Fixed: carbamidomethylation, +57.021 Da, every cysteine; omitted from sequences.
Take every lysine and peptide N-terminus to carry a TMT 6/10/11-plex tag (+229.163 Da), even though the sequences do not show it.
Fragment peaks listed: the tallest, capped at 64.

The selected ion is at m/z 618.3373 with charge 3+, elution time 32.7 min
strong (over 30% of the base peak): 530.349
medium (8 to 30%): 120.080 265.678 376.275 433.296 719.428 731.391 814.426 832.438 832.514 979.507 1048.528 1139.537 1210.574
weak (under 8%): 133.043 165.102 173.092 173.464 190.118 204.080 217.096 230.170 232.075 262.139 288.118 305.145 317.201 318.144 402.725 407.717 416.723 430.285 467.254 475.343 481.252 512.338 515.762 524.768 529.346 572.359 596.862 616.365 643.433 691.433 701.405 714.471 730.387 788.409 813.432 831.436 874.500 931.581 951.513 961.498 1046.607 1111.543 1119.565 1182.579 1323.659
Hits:
1) SIWDTFCAIPGK, probability 99%
Theoretical neutral mass: 1851.9959 Da; Share of listed intensity explained: 74%; Protein match: beta-glucosidase (CTHT_0070390, G0SHK8); Location: 30-41; Organism: Chaetomium thermophilum; Neutral mass: 1851.990 Da; Order not fixed by the main ion series: none
Ion assignments: imm F 120.080, imm C(cam) 133.043, int CA-CO 204.080, cleaved tag 230.170, int CA 232.075, y3++ 265.678, b1 317.201, y1 376.275, b2 430.285, y2 433.296, y3-H2O 512.338, y3 530.349, b3 616.365, y4 643.433, y5 714.471, b4 731.391, b5-H2O 814.426, b5 832.438, y6 874.500, a6 951.513, b6-H2O 961.498, b6 979.507, a7 1111.543, b7 1139.537, a8 1182.579, b8 1210.574, b9 1323.659

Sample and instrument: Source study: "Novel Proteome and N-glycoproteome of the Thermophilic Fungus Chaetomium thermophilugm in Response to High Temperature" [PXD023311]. The sample is from Thermochaetoides thermophila. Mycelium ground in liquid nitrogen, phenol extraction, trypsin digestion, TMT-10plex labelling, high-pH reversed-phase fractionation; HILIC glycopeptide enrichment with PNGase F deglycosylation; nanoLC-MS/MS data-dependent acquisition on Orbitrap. Recorded for this sample: strain: CGMCC 3.17990; material: mycelium; medium: CCM medium; time: 3 days growth; temperature: 30, 50 and 55 °C mixed in one TMT set; fraction: 4. For digestion, trypsin was used. Instrument = Q Exactive Plus; fragmentation = HCD.